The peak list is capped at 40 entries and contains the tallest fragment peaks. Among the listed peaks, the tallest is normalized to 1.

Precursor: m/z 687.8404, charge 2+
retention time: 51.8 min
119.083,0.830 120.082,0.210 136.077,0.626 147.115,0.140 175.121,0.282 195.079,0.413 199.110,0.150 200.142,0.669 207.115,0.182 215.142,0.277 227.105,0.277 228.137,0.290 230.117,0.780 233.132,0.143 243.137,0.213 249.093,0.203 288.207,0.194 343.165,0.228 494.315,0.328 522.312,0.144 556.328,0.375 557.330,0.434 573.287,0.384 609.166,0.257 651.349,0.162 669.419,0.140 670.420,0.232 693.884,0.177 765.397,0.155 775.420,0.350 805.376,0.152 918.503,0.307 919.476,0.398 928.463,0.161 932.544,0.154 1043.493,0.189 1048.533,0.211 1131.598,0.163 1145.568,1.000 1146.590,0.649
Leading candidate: TQPEYYLDAFK [weak, 60%]
Annotation:
  147.115 y_1
  1145.568 y_9
  573.287 y_9^2
  230.117 b_2
  120.082 imm. F
  136.077 imm. Y

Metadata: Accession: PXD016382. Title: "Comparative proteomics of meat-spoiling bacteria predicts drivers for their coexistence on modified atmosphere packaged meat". Sample details: material: bacterial cells; medium: meat simulation medium; time: exponential growth phase. Protease used: trypsin. Run on Q Exactive HF-X, fragmented with HCD.